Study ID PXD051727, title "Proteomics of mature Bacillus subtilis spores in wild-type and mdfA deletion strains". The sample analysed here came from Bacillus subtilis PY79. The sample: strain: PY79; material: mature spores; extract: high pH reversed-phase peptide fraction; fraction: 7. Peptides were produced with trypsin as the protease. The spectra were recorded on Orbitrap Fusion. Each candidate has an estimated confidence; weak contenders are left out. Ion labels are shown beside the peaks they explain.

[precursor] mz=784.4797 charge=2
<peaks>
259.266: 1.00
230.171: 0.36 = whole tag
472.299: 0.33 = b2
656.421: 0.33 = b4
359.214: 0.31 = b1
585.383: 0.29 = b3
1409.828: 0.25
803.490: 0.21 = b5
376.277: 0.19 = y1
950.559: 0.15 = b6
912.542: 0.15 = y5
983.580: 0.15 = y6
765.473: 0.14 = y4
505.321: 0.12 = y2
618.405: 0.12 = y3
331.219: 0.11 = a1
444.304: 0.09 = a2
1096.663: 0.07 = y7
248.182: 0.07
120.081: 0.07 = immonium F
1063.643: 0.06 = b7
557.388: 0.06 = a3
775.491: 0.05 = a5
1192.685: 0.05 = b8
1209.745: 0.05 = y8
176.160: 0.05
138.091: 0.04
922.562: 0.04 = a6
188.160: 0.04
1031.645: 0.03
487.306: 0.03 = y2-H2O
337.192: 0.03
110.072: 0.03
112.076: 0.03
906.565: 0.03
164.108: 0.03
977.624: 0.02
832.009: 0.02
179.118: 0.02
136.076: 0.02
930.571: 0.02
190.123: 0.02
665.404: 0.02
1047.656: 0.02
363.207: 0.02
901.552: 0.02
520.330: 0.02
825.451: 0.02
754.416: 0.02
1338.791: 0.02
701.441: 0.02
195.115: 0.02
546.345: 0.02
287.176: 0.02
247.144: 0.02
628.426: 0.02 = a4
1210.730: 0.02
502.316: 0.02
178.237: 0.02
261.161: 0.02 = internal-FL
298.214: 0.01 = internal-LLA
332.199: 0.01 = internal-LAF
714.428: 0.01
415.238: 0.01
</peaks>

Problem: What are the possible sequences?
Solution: [+229.1629]-ELLAFFLEK[+229.1629] - 0.99

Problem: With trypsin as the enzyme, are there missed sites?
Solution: None were missed.

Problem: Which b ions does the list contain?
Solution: b1, b2, b3, b4, b5, b6, b7 and b8.

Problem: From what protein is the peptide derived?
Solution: Uncharacterized protein YjcP (yjcP, O31638), residues 44 to 52.